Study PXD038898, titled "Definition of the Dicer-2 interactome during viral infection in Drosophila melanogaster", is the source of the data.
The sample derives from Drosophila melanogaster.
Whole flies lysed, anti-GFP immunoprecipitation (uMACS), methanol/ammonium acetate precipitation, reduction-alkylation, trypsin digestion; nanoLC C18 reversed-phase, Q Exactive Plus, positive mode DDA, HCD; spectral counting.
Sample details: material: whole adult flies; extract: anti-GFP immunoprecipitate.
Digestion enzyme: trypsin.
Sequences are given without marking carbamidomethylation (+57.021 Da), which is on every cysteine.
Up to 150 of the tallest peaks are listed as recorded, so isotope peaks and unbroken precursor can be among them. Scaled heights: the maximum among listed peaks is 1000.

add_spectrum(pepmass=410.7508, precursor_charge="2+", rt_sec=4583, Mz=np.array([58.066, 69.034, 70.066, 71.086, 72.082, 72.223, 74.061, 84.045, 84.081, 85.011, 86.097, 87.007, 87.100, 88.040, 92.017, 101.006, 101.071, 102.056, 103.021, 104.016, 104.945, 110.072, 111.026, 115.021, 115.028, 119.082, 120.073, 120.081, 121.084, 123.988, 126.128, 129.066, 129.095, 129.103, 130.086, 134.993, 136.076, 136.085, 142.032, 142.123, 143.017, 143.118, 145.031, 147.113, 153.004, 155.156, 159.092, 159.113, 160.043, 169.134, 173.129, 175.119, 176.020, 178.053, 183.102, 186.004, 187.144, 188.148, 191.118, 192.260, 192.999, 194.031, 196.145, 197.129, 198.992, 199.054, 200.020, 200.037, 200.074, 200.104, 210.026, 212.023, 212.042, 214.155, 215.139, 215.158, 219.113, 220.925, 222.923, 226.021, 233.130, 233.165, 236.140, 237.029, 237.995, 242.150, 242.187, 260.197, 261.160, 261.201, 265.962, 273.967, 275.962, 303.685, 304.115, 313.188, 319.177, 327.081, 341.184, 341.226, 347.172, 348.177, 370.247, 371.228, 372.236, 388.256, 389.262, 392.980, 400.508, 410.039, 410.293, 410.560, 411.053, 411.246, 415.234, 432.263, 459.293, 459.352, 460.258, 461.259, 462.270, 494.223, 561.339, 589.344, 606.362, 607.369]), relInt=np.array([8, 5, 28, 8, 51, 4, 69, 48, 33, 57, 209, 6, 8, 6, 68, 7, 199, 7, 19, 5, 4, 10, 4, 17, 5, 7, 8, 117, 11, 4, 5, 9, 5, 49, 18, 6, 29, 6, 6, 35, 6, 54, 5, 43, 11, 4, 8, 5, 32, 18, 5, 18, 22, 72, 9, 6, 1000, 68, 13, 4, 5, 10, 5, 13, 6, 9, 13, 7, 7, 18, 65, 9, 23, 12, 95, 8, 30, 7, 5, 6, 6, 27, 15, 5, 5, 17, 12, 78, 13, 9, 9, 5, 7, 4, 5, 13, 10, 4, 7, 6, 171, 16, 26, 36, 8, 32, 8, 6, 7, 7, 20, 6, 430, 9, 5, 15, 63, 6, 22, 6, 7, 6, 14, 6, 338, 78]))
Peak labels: a1+ (74.061); imm. Q-NH3 (84.045); imm. K-NH3 (84.081); imm. L/I (86.097); imm. L/I isotope (87.100); imm. Q (101.071); imm. F (120.081); imm. F isotope (121.084); y1-H2O+ (129.103); y1-NH3+ (130.086); y1+ (147.113); a2+ (187.144); a2+ isotope (188.148); int(FA-CO) (191.118); b2-H2O+ (197.129); int(AQ) (200.104); int(QL-CO) (214.155); b2+ (215.139); int(FA) (219.113); int(IF-CO) (233.165); int(QL) (242.150); y2-H2O+ (242.187); y2+ (260.197); int(IF) (261.160); y2+ isotope (261.201); y5++ (303.685); int(AQL) (313.188); int(FAQ) (347.172); int(FAQ) isotope (348.177); y3-H2O+ (370.247); y3-NH3+ (371.228); y3+ (388.256); y3+ isotope (389.262); b4-H2O+ (415.234); y4+ (459.293); int(IFAQ) (460.258); int(IFAQ) isotope (461.259); y5+ (606.362); y5+ isotope (607.369)
Peptide call: TIFAQLK [confident]
Modifications: none
Calculated monoisotopic mass: 819.4854 Da
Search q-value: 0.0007
Order not fixed by the main ion series: T1-I2